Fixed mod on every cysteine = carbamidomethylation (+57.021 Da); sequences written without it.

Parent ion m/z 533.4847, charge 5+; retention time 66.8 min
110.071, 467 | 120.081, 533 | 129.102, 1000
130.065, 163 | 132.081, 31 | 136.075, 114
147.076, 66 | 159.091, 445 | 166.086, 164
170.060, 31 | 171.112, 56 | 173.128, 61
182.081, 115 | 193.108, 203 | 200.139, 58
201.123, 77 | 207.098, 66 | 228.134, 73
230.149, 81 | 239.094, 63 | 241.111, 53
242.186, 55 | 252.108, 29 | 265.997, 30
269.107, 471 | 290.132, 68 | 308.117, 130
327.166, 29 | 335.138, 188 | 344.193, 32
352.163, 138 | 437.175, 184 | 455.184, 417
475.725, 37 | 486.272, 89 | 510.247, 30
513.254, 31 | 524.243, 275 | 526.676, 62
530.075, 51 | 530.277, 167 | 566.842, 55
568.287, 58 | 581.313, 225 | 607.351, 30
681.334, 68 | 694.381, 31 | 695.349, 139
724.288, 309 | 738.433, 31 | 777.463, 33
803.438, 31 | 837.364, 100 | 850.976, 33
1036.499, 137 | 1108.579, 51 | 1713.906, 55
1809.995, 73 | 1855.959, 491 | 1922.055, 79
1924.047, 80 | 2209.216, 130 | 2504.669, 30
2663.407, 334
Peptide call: HMWPGDIKAVLDKLHNLNTKWF
Reliability: very high
Calculated monoisotopic mass: 2662.3842 Da
Precursor neutral mass: 2662.387 Da
Residues whose order the peaks leave open: H1-M2, P4-D6, K8-A9, L11-L14, H15-N16, T19-K20
Peak labels: 166.086 (y1), 352.163 (y2), 581.313 (y4), 695.349 (y5), 530.277 (y8++), 2209.216 (y19), 269.107 (b2), 455.184 (b3), 724.288 (b6), 837.364 (b7), 1036.499 (b9), 568.287 (b10++), 1855.959 (b16), 1809.995 (y15-NH3), 437.175 (b3-H2O), 510.247 (b9-NH3++), 241.111 (a2), 530.075 (precursor-NH3^5), 171.112 (int. AV), 200.139 (int. KA), 228.134 (int. NL), 230.149 (int. TK), 242.186 (int. IK), 252.108 (int. HN), 344.193 (int. NTK), 110.071 (imm(H)), 120.081 (imm(F)), 159.091 (imm(W))

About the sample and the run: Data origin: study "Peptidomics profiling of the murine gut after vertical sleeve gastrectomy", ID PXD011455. The analysed material came from Mus musculus. The sample: extract: 80% acetonitrile supernatant, HLB solid phase extraction, reduced and alkylated peptides. Take into account that no protease digestion was applied to these peptides. Data were collected on Q Exactive.